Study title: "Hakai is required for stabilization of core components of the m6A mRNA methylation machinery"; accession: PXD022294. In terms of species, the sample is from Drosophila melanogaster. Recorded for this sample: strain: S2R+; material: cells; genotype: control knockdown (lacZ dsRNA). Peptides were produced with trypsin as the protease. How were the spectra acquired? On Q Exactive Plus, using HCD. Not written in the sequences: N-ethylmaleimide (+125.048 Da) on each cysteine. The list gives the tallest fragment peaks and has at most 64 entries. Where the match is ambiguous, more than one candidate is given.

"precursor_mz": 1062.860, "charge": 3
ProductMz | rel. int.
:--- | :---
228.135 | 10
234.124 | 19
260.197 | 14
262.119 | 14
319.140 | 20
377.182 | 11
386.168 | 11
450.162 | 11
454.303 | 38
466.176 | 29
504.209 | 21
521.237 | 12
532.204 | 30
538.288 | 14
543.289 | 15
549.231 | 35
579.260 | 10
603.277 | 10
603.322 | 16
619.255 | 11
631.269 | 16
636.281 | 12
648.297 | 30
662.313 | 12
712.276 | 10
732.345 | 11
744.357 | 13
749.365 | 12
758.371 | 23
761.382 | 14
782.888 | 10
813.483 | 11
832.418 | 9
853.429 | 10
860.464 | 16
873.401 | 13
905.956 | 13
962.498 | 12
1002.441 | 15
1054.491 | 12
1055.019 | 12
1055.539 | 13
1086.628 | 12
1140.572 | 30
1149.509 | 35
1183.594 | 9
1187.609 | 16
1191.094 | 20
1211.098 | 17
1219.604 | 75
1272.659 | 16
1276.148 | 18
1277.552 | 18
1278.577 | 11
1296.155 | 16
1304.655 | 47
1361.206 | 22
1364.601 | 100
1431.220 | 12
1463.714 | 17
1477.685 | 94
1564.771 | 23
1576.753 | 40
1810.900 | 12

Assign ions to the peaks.
y22++	1219.604
y24++	1304.655
y20++	1140.572
b4+	466.176
y13+	1564.771
y25++	1361.206
y21++	1191.094
b3+	319.140
a2+	234.124
y23++	1276.148
y22-NH3++	1211.098
y12+	1463.714
y24-NH3++	1296.155
y22-CH4SO++	1187.609
y7+	860.464
y5+	603.322
y24-CH4SO++	1272.659
b2+	262.119
y15++	905.956
b6+	636.281
y15+	1810.900
b7+	749.365
y9+	1086.628
y16++	962.498
b6-NH3+	619.255
b7-NH3+	732.345
y13++	782.888
b5+	579.260
int(NL)	228.135
y14++	832.418

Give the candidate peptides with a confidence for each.
NFGM(ox)LGLGTGNGQIFVTDM(ox)DLIEKSNLNR, 0.99
Looks chimeric with: VGDNYVLSQFEDGYYDLK (2+), giving y2+ 260.197, b4+ 386.168, y4+ 538.288, b5+ 549.231, b6+ 648.297, y6+ 758.371, b7+ 761.382, y7+ 873.401, y8+ 1002.441, y9+ 1149.509, y11+ 1364.601, y12+ 1477.685, y13+ 1576.753